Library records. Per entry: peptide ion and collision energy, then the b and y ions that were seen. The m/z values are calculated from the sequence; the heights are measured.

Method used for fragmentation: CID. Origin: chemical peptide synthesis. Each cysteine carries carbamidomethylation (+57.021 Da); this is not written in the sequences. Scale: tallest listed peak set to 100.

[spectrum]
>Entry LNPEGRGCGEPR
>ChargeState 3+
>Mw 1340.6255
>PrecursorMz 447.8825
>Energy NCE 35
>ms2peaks
175.119 1% <y1+>
201.111 1% <y3++>
228.134 26% <b2+>
272.172 4% <y2+>
309.637 1% <y5++>
325.187 1% <b3+>
334.180 1% <b6++>
338.148 1% <y6++>
362.690 1% <b7++>
401.214 1% <y3+>
416.198 1% <y7++>
442.706 2% <b8++>
444.709 1% <y8++>
454.230 1% <b4+>
458.236 1% <y4+>
471.217 1% <b9++>
509.230 1% <y9++>
511.251 1% <b5+>
535.738 2% <b10++>
557.757 100% <y10++>
614.778 2% <y11++>
618.266 1% <y5+>
667.352 1% <b6+>
675.288 1% <y6+>
724.374 1% <b7+>

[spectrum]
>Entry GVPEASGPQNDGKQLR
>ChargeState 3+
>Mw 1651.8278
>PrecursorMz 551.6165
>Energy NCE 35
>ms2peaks
157.097 1% <b2+>
175.119 1% <y1+>
254.150 1% <b3+>
288.203 1% <y2+>
301.193 1% <y5++>
358.706 1% <y6++>
383.193 1% <b4+>
416.262 1% <y3+>
454.230 3% <b5+>
528.283 3% <y9++>
541.262 4% <b6+>
598.283 1% <b7+>
600.310 10% <y11++>
601.378 1% <y5+>
635.829 7% <y12++>
683.323 1% <b14++>
695.336 1% <b8+>
700.350 5% <y13++>
716.405 1% <y6+>
739.865 1% <b15++>
748.876 100% <y14++>
823.394 1% <b9+>
830.448 1% <y7+>
958.506 1% <y8+>
1052.464 1% <b11+>
1112.581 1% <y10+>

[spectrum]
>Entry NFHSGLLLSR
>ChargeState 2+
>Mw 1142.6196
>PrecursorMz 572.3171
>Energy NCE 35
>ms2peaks
175.119 1% <y1+>
262.119 4% <b2+>
262.151 4% <y2+>
272.119 1% <b5++>
301.205 1% <y5++>
328.661 1% <b6++>
329.716 1% <y6++>
373.232 1% <y7++>
375.235 5% <y3+>
385.203 1% <b7++>
399.178 10% <b3+>
441.745 100% <b8++>
441.761 100% <y8++>
485.261 1% <b9++>
486.210 7% <b4+>
488.319 8% <y4+>
515.296 9% <y9++>
543.231 1% <b5+>
601.403 3% <y5+>
656.315 4% <b6+>
658.425 25% <y6+>
745.457 56% <y7+>
769.399 3% <b7+>
882.483 24% <b8+>
882.516 24% <y8+>
969.515 1% <b9+>
1029.584 1% <y9+>

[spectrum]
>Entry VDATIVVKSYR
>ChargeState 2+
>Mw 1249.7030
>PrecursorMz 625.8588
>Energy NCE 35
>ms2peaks
175.119 1% <y1+>
215.103 5% <b2+>
286.140 5% <b3+>
326.692 1% <y5++>
338.182 5% <y2+>
376.227 4% <y6++>
387.187 7% <b4+>
425.214 30% <y3+>
432.769 9% <y7++>
457.271 1% <b9++>
483.293 23% <y8++>
500.271 13% <b5+>
518.811 100% <y9++>
553.309 32% <y4+>
576.325 21% <y10++>
599.340 11% <b6+>
652.378 49% <y5+>
698.408 5% <b7+>
751.446 86% <y6+>
826.503 2% <b8+>
864.530 28% <y7+>
913.535 4% <b9+>
965.578 9% <y8+>
1036.615 6% <y9+>
1076.599 2% <b10+>
1151.642 1% <y10+>

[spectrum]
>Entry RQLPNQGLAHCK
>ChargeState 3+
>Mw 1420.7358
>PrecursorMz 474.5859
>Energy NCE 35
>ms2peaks
143.087 1% <b2++>
147.113 2% <y1+>
154.075 1% <y2++>
199.629 1% <b3++>
222.605 3% <y3++>
248.156 3% <b4++>
258.123 9% <y4++>
285.167 5% <b2+>
305.177 9% <b5++>
307.143 15% <y2+>
314.665 5% <y5++>
343.176 16% <y6++>
369.206 15% <b6++>
397.717 21% <b7++>
398.251 100% <b3+>
407.205 7% <y7++>
444.202 21% <y3+>
454.259 17% <b8++>
495.304 3% <b4+>
512.753 15% <y9++>
515.240 45% <y4+>
558.307 13% <b10++>
569.295 4% <y10++>
609.347 22% <b5+>
628.324 15% <y5+>
633.325 6% <y11++>
638.322 12% <b11++>
685.345 50% <y6+>
737.405 6% <b6+>
794.427 9% <b7+>
813.404 3% <y7+>
907.511 1% <b8+>
927.447 1% <y8+>
978.548 2% <b9+>
1024.499 1% <y9+>

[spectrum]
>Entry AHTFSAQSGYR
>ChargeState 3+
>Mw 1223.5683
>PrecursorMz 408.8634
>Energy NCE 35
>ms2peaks
169.595 1% <y2++>
175.119 3% <y1+>
209.103 6% <b2+>
229.113 1% <b4++>
241.622 16% <y4++>
272.629 3% <b5++>
305.651 41% <y5++>
308.148 21% <b6++>
310.151 2% <b3+>
338.182 9% <y2+>
341.169 3% <y6++>
372.177 100% <b7++>
384.685 3% <y7++>
395.204 39% <y3+>
415.693 5% <b8++>
444.204 4% <b9++>
457.219 3% <b4+>
458.220 1% <y8++>
482.236 86% <y4+>
525.736 1% <b10++>
544.251 7% <b5+>
577.273 1% <y10++>
610.294 15% <y5+>
615.289 32% <b6+>
681.331 1% <y6+>
743.347 7% <b7+>
830.379 1% <b8+>
887.401 1% <b9+>